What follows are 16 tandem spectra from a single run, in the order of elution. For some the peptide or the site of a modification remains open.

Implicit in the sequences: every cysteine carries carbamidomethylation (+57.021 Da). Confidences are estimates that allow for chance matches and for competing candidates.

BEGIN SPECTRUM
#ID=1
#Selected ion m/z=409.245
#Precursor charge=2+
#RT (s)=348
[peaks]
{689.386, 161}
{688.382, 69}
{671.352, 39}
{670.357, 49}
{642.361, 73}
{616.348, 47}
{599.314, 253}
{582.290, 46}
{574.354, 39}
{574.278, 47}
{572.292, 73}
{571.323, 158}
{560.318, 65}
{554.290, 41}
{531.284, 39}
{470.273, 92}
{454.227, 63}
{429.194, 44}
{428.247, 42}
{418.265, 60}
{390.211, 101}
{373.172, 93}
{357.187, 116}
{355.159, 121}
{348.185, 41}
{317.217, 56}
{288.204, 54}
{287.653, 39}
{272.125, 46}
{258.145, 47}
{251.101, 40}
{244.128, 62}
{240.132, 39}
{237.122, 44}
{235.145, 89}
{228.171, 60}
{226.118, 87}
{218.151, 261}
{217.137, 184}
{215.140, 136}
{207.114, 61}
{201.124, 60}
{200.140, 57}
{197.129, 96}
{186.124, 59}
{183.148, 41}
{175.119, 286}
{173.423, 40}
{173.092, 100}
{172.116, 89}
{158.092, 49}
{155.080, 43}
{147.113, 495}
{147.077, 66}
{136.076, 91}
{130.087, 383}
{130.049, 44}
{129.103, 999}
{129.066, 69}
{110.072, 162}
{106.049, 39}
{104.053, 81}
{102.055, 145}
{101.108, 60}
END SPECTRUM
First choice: KDGVTVAK
Conf.: confident, 99%
Ions assigned: a1 (101.11); y1-H2O (129.10); y1-NH3 (130.09); y1 (147.11); y2-H2O (200.14); y2-NH3 (201.12); y2 (218.15); b2-H2O (226.12); internal-GVT-H2O (240.13); b2 (244.13); internal-GVT (258.15); internal-DGV (272.13); y3 (317.22); internal-DGVT (373.17); y4 (418.27); y6 (574.35); y7 (689.39)

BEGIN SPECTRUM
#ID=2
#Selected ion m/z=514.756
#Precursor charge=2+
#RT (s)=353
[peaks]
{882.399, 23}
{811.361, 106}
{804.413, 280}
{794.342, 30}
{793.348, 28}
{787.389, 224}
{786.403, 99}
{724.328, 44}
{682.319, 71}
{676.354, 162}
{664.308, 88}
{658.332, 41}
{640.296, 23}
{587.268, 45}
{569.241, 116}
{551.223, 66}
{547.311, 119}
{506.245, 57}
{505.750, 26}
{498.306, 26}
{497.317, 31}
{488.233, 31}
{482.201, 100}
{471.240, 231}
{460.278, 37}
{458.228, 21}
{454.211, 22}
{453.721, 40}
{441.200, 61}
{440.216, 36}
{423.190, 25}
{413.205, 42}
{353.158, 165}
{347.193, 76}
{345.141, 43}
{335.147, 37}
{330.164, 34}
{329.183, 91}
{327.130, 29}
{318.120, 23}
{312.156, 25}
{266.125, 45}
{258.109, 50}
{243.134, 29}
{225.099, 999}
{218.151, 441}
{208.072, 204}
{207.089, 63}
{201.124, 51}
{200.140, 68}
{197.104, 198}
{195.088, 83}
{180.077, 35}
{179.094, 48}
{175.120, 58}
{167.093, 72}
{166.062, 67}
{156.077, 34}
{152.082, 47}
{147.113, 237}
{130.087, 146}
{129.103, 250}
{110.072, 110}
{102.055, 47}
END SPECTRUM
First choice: SHQESLEAK
Conf.: confident, 99%
Ions assigned: E immonium (102.06); H immonium (110.07); y1-H2O (129.10); y1-NH3 (130.09); y1 (147.11); a2 (197.10); y2-H2O (200.14); y2-NH3 (201.12); b2-H2O (207.09); y2 (218.15); b2 (225.10); internal-LE (243.13); internal-QE (258.11); internal-HQ (266.13); internal-QES-H2O (327.13); y3-H2O (329.18); y3-NH3 (330.16); b3-H2O (335.15); internal-QES (345.14); y3 (347.19); b3 (353.16); internal-QESL (458.23); y4 (460.28); y8²⁺ (471.24); b4 (482.20); precursor-H2O²⁺ (505.75); precursor-NH3²⁺ (506.25); y5 (547.31); b5-H2O (551.22); b6-H2O (664.31); y6 (676.35); b6 (682.32); y7-H2O (786.40); y7-NH3 (787.39); b7-H2O (793.35); b7-NH3 (794.34); y7 (804.41); b7 (811.36); b8 (882.40)

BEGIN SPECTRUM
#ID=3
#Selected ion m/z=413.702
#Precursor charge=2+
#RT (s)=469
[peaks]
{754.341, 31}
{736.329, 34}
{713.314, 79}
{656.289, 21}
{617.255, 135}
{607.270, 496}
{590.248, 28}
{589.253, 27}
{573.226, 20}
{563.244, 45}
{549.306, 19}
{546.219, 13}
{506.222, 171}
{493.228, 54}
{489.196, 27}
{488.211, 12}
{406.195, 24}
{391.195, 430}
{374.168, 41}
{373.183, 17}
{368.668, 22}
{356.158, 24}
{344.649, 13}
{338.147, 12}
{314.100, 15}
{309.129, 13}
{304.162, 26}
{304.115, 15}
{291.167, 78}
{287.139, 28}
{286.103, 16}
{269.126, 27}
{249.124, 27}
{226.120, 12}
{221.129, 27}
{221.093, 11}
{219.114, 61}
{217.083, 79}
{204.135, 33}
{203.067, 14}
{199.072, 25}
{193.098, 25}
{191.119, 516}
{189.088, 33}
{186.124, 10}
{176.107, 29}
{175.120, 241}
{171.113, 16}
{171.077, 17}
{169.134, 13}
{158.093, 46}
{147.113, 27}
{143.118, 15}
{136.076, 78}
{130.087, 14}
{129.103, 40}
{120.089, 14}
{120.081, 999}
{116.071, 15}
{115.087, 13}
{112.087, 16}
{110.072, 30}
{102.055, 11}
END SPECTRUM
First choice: IGYSDSGK
Conf.: probable, 90%
Ions assigned: y1-H2O (129.10); y1-NH3 (130.09); Y immonium (136.08); a2 (143.12); y1 (147.11); b2 (171.11); y2-H2O (186.12); y2 (204.14); y3 (291.17); y4 (406.20); y5 (493.23); y6 (656.29); y7 (713.31)

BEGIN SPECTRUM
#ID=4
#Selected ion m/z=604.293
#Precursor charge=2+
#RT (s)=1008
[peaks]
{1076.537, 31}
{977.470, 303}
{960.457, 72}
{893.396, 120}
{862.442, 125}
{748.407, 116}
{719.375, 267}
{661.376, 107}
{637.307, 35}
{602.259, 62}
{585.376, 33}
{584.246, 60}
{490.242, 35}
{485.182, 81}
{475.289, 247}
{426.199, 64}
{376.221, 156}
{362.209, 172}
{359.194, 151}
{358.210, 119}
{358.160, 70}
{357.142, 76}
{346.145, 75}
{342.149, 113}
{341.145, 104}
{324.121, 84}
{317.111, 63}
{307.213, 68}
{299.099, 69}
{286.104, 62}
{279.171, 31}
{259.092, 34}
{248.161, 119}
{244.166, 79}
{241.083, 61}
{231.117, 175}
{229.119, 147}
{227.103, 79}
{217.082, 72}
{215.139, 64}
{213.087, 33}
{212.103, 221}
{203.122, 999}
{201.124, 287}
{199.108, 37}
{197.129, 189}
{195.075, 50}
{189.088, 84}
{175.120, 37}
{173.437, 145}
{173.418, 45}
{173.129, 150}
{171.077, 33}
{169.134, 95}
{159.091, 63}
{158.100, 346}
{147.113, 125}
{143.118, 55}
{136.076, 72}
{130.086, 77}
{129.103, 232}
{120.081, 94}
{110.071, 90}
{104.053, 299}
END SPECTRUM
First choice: MVDNSWVQTK
Conf.: confident, 99%
Ions assigned: M immonium (104.05); y1-H2O (129.10); y1-NH3 (130.09); y1 (147.11); W immonium (159.09); a2 (203.12); b2 (231.12); y2 (248.16); internal-DNS-H2O (299.10); internal-DNS (317.11); b3 (346.15); y3-H2O (358.21); y3-NH3 (359.19); y3 (376.22); y4 (475.29); y5 (661.38); y6 (748.41); y7 (862.44); y8 (977.47); y9 (1076.54)

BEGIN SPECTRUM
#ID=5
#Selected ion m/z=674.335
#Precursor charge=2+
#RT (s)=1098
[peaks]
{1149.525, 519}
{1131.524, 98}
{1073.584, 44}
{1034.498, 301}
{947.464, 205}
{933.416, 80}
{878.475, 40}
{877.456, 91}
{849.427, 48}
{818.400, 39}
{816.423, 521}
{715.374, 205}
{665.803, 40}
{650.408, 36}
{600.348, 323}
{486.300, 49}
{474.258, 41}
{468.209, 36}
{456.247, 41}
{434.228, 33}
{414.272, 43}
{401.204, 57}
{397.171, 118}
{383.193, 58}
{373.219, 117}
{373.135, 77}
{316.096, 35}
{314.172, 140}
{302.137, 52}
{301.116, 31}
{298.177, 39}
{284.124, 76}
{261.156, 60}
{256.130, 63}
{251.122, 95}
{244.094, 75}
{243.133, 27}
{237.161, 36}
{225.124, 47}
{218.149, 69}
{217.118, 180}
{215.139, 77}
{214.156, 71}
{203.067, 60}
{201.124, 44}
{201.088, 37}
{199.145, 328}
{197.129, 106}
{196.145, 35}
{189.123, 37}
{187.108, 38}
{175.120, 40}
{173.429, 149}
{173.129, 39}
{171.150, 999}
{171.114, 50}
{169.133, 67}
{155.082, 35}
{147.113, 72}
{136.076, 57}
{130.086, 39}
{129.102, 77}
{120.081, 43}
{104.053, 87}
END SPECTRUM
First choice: VVDSMTDNLRPT
Conf.: confident, 99%
Ions assigned: M immonium (104.05); a2 (171.15); b2 (199.15); internal-DS (203.07); y2 (217.12); internal-VDS-H2O (284.12); internal-VDS (302.14); b3 (314.17); y3 (373.22); b4-H2O (383.19); b4 (401.20); y4 (486.30); y5 (600.35); y6 (715.37); y7 (816.42); y8 (947.46); y9 (1034.50); y10 (1149.53)

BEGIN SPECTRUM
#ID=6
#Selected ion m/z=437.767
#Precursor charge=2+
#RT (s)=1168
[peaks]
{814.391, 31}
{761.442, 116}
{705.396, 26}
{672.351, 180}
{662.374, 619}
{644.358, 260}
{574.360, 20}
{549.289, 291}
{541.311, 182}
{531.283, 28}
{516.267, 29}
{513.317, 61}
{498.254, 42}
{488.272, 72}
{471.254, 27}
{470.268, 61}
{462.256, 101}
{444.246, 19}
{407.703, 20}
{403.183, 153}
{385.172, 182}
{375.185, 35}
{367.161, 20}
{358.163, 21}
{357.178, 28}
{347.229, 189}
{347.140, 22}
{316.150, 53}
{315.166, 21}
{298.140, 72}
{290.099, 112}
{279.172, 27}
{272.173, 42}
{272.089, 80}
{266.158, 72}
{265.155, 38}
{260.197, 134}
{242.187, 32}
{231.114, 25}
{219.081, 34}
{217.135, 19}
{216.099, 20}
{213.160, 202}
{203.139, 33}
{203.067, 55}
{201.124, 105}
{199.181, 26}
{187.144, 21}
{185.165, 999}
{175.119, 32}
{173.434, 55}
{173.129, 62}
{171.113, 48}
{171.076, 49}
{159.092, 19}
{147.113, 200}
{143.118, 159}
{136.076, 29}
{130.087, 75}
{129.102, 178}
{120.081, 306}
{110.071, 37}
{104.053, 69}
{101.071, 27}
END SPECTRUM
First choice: LVLSDSLK
Conf.: confident, 99%
Ions assigned: y1-H2O (129.10); y1-NH3 (130.09); y1 (147.11); internal-LS-CO (173.13); a2 (185.17); internal-LS (201.12); internal-SD (203.07); b2 (213.16); y2-H2O (242.19); y2 (260.20); internal-SDS-H2O (272.09); internal-SDS (290.10); internal-LSD-H2O (298.14); internal-LSD (316.15); y3 (347.23); internal-LSDS (403.18); y4-H2O (444.25); y4 (462.26); y5-H2O (531.28); y5 (549.29); y6-H2O (644.36); y6 (662.37); y7 (761.44)

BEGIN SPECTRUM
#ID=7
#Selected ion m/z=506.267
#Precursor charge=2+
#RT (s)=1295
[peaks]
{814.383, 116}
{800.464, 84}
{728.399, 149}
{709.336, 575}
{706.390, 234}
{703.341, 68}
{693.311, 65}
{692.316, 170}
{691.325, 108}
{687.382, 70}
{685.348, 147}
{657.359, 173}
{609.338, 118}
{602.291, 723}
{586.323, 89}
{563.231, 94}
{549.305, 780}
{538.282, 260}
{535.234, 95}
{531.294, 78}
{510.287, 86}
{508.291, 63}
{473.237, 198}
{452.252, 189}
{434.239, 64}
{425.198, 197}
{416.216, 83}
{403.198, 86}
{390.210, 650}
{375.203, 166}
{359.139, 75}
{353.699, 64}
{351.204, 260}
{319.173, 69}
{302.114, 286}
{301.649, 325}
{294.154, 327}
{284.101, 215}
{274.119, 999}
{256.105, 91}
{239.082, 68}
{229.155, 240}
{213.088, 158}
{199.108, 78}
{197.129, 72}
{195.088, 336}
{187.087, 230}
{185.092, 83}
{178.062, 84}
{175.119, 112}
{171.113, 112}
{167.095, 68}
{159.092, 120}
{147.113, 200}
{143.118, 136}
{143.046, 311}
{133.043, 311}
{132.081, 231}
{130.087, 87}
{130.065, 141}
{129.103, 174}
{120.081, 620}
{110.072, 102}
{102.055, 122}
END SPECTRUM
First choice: GTFPTYLGR
Conf.: possible, 50%
Ions assigned: F immonium (120.08); y1 (175.12); y6²⁺ (353.70); a4 (375.20); b4 (403.20); y4 (508.29); y5 (609.34); y6 (706.39)

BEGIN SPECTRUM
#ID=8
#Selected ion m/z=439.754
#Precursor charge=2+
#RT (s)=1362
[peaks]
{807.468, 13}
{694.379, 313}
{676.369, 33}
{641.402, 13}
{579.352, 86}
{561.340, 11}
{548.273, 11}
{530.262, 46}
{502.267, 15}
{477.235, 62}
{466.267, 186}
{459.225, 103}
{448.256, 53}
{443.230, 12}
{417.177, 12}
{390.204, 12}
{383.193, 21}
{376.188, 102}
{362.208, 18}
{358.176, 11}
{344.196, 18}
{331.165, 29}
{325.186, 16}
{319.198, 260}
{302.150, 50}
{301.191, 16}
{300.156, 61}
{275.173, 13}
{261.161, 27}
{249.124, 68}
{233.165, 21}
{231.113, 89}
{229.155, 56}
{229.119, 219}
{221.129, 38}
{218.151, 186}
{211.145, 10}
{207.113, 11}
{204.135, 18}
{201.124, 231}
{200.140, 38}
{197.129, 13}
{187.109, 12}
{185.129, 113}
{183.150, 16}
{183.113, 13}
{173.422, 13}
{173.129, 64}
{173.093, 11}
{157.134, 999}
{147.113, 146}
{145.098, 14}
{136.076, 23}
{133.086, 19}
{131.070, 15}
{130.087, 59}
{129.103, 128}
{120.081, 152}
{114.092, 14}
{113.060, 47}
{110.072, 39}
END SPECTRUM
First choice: AIDIFTAK
Conf.: confident, 99%
Ions assigned: F immonium (120.08); y1-H2O (129.10); y1-NH3 (130.09); internal-TA-CO (145.10); y1 (147.11); a2 (157.13); internal-TA (173.09); b2 (185.13); y2-H2O (200.14); y2-NH3 (201.12); y2 (218.15); internal-FT-CO (221.13); internal-ID (229.12); internal-FT-H2O (231.11); internal-IF-CO (233.17); internal-FT (249.12); internal-IF (261.16); b3 (300.16); y3-H2O (301.19); y3 (319.20); internal-IFT-H2O (344.20); internal-IFT (362.21); internal-DIF (376.19); y4-H2O (448.26); y4 (466.27); internal-DIFT (477.24); y5-H2O (561.34); y5 (579.35); y6-H2O (676.37); y6 (694.38); y7 (807.47)

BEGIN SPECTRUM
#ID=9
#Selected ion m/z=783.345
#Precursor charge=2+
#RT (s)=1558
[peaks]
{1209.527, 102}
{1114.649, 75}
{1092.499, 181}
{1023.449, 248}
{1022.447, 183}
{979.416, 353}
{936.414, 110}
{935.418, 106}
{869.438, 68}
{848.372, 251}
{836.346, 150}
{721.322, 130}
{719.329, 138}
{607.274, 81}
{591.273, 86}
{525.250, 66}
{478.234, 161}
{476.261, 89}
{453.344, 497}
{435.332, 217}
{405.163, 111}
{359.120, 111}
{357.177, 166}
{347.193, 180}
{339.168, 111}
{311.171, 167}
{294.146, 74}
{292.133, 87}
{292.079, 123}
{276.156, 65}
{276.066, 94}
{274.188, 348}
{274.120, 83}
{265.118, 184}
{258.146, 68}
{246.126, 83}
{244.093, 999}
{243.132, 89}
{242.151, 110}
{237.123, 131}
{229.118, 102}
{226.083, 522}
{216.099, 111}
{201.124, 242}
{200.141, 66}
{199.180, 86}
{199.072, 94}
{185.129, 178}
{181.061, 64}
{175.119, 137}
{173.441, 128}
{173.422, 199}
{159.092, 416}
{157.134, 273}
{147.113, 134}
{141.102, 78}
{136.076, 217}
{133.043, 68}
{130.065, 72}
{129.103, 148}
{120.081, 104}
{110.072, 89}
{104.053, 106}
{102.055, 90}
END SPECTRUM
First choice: no reliable match

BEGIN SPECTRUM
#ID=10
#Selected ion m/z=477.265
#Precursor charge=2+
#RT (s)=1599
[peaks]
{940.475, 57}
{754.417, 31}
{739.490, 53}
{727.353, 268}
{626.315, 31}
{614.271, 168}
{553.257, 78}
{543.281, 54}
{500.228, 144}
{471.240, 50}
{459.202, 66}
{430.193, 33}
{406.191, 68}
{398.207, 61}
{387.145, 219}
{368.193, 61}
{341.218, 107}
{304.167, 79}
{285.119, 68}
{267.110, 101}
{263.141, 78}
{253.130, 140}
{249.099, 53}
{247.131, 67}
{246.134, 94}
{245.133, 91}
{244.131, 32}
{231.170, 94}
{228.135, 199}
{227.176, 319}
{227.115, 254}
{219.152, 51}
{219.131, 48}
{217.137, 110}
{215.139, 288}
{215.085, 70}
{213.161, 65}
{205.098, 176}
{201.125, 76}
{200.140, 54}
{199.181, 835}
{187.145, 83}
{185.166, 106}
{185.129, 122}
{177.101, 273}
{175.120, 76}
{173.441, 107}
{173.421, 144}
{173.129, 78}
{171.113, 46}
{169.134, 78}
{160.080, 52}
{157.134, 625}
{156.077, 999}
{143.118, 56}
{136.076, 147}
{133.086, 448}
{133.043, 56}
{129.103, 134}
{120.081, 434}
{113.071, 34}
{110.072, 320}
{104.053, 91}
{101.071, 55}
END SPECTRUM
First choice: LLLNLCAH
Conf.: confident, 99%
Ions assigned: H immonium (110.07); C(cam) immonium (133.04); y1 (156.08); a2 (199.18); y2 (227.12); b2 (227.18); internal-LLN (341.22); y3 (387.15); internal-NLCA (459.20); y4 (500.23); y5 (614.27); y6 (727.35)

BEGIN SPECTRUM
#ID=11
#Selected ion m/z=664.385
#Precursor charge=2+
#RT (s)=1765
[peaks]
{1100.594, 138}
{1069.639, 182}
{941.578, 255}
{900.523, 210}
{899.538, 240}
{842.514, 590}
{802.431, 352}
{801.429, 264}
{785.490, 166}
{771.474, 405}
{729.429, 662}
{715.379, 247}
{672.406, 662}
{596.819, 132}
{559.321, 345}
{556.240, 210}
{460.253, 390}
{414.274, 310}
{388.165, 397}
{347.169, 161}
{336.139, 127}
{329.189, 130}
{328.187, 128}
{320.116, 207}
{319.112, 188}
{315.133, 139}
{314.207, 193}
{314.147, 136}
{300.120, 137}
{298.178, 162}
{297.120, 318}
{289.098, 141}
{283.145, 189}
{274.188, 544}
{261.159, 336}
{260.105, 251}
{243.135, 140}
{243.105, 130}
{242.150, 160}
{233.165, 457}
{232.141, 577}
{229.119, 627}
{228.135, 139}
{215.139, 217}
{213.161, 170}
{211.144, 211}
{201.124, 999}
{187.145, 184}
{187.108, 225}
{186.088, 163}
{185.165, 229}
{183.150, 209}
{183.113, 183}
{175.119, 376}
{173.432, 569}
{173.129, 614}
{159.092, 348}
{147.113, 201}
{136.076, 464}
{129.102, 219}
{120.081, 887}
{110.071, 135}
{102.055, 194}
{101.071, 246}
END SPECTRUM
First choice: SANQAIELLIQK
Conf.: unlikely, 30%
Ions assigned: Q immonium (101.07); E immonium (102.06); y1-H2O (129.10); y1 (147.11)

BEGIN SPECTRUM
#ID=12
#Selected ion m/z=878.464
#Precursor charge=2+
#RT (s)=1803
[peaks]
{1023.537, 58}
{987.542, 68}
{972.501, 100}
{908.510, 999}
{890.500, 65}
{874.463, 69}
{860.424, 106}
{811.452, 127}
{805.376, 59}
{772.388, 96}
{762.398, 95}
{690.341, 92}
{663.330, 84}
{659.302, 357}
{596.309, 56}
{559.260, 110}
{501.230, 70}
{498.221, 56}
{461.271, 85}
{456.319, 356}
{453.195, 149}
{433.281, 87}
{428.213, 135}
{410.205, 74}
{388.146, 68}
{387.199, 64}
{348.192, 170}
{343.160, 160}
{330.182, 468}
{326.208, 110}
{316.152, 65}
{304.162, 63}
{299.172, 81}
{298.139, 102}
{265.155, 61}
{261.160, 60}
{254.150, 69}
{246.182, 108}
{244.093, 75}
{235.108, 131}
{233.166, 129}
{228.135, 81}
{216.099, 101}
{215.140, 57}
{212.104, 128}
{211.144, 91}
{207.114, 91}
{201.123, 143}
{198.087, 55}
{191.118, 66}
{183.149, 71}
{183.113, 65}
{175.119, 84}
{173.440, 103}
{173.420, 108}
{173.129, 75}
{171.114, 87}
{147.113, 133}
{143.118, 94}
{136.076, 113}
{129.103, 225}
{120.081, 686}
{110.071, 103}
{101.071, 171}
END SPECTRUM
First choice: LSFIGTNDPPEEPIVK
Conf.: confident, 99%
Ions assigned: F immonium (120.08); y1-H2O (129.10); internal-IG-CO (143.12); y1 (147.11); internal-IG (171.11); a2 (173.13); b2-H2O (183.11); internal-PI-CO (183.15); internal-TN-H2O (198.09); b2 (201.12); internal-SF-CO (207.11); internal-PI (211.14); internal-TN (216.10); internal-FI-CO (233.17); internal-SF (235.11); y2 (246.18); internal-FI (261.16); b3-H2O (330.18); b3 (348.19); internal-GTND (388.15); internal-PPEE (453.20); y4 (456.32); y7 (811.45); y8-H2O (890.50); y8 (908.51); y9 (1023.54)

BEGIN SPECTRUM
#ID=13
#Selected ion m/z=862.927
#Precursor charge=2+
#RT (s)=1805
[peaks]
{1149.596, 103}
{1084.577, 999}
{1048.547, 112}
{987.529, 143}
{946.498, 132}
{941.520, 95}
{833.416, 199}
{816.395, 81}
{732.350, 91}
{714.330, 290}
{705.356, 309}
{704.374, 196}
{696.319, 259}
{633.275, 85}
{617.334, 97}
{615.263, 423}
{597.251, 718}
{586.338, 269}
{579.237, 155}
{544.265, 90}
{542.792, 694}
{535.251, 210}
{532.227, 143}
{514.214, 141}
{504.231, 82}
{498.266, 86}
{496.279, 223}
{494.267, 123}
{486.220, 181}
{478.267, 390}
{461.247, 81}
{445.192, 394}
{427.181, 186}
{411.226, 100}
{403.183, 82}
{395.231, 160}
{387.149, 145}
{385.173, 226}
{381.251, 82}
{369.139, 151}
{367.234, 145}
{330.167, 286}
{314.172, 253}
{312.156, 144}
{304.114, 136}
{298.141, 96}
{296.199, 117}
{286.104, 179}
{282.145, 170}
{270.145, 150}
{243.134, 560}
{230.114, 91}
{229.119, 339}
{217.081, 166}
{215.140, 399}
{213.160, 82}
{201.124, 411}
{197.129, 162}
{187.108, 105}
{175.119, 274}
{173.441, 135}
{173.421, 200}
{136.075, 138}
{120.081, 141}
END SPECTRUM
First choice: IEAFDTTLQGISSADR selected as M+1
Conf.: unlikely, 35%
Ions assigned: F immonium (120.08); y1 (175.12); a2 (215.14); b2 (243.13); b3 (314.17); b4 (461.25); y5 (535.25); y7 (705.36); y8-NH3 (816.40); y8 (833.42); y9 (946.50)

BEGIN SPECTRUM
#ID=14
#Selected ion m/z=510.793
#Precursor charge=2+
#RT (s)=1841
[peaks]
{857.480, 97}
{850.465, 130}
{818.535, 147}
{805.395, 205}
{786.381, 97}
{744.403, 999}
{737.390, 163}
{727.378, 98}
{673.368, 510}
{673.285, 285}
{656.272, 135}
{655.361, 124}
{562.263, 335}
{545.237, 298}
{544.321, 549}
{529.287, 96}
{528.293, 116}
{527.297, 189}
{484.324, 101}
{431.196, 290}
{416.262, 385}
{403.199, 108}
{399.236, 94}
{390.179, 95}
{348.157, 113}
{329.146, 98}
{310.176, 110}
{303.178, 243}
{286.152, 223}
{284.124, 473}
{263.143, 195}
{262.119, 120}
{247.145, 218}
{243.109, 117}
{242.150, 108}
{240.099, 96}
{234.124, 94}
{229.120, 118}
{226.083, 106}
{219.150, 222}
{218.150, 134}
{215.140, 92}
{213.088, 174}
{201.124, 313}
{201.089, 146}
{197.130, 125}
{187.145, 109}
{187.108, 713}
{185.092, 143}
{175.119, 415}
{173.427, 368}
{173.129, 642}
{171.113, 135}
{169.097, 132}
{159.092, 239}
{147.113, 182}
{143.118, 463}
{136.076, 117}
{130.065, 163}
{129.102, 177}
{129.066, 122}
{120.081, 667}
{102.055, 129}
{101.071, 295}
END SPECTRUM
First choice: GILTDFNLK
Conf.: unlikely, 35%
Ions assigned: F immonium (120.08); y1-H2O (129.10); a2 (143.12); y1 (147.11); b2 (171.11); y6 (737.39); y7 (850.47)

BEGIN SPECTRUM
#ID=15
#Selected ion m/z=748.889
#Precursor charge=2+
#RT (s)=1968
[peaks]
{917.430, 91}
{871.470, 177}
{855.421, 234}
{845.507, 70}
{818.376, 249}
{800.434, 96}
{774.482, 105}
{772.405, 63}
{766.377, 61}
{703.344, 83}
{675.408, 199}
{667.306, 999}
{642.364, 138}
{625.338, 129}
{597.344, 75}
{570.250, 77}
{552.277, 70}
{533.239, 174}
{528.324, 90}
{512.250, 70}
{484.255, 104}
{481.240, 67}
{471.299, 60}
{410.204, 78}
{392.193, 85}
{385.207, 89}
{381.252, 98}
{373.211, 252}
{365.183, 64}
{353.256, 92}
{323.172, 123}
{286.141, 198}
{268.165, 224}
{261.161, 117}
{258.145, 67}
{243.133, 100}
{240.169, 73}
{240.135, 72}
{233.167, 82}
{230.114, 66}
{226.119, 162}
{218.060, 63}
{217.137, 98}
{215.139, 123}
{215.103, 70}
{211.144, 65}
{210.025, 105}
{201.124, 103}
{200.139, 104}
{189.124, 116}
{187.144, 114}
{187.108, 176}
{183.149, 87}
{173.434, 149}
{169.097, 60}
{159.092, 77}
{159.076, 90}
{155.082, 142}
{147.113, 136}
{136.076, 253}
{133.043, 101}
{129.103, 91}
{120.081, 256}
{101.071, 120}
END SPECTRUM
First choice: GPIIFNPPQSAADVA
Conf.: likely, 65%
Ions assigned: Q immonium (101.07); F immonium (120.08); b2 (155.08); y2 (189.12); internal-SAA (230.11); a3 (240.17); b3 (268.17); y3-H2O (286.14); internal-PPQ (323.17); a4 (353.26); b4 (381.25); internal-PPQS (410.20); internal-PIIF (471.30); internal-PPQSA (481.24); b5 (528.32); internal-PPQSAA (552.28); internal-PQSAAD (570.25); b6-NH3 (625.34); b6 (642.36); y9 (855.42)

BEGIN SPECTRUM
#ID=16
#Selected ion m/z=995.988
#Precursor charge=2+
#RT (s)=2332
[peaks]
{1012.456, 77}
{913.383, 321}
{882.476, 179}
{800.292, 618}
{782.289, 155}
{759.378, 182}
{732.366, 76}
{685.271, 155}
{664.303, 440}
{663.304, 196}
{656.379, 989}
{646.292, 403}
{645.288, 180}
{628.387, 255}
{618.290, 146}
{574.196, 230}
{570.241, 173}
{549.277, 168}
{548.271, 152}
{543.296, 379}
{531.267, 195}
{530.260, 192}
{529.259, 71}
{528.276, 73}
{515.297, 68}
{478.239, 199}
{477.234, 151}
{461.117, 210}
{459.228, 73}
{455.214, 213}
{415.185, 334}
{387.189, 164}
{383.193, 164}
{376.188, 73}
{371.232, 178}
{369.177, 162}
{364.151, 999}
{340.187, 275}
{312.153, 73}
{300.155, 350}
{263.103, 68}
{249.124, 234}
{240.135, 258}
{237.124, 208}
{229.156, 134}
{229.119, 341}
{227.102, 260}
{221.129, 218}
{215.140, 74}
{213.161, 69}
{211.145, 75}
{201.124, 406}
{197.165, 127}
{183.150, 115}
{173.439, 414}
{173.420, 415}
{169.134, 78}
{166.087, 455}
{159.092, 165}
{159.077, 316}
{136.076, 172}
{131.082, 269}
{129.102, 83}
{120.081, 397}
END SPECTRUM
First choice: KEWVLPEIDDDDIVSAF
Conf.: probable, 85%
Ions assigned: F immonium (120.08); W immonium (159.09); y1 (166.09); y2 (237.12); b2-H2O (240.14); internal-LPE (340.19); internal-IVSA (371.23); internal-PEID (455.21); internal-DDDD (461.12); a4 (515.30); b4 (543.30); internal-PEIDD (570.24); a5 (628.39); b5 (656.38); internal-PEIDDD (685.27); b7 (882.48)

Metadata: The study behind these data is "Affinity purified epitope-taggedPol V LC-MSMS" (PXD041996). The analysed material came from Arabidopsis thaliana. RNA polymerase V was affinity purified from an Arabidopsis thaliana T87 cell line stably expressing FLAG-tagged NRPE1 and analysed by LC-MS/MS to confirm its subunit composition, supporting a cryo-EM structure of the Pol V elongation complex bound to KTF1. A single run was acquired. The sample: strain: T87 cell line; material: cultured cells; genotype: stably expressing 3xFLAG-10xHis-NRPE1 and GFP; extract: anti-FLAG affinity purified Pol V complex; medium: JPL3 medium. The protein sample was treated with trypsin for digestion. How were the spectra acquired? On Q Exactive, using HCD.